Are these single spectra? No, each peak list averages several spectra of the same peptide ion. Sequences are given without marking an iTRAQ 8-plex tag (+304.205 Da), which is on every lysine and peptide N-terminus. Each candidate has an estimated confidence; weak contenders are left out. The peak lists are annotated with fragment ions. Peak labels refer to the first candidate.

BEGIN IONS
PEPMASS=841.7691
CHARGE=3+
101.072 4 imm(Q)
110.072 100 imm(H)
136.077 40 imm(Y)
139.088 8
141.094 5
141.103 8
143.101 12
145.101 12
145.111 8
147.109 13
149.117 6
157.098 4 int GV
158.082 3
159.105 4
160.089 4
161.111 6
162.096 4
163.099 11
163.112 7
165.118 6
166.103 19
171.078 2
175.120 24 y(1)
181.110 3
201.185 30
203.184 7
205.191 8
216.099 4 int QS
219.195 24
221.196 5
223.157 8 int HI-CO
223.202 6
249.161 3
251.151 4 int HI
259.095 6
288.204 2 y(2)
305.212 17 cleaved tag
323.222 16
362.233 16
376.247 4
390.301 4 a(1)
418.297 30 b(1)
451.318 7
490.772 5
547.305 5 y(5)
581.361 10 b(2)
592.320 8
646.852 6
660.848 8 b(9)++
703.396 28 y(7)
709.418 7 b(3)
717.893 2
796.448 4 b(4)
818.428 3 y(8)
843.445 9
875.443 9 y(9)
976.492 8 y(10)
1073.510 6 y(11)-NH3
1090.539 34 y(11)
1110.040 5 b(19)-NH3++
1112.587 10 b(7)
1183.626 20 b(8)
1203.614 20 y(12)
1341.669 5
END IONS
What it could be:
1. IYQSTTNAHINTGDGVGMAIR [0.99]
Chemical formula: C100[13C]7H175N32[15N]O35S
Bonds covered: 15 of 20
Protein match: Succinate dehydrogenase flavoprotein subunit (sdhA, P0AC41)
Protein positions: 208-228
Organism: Escherichia coli

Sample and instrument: Sample from Escherichia coli. Fragmented using HCD.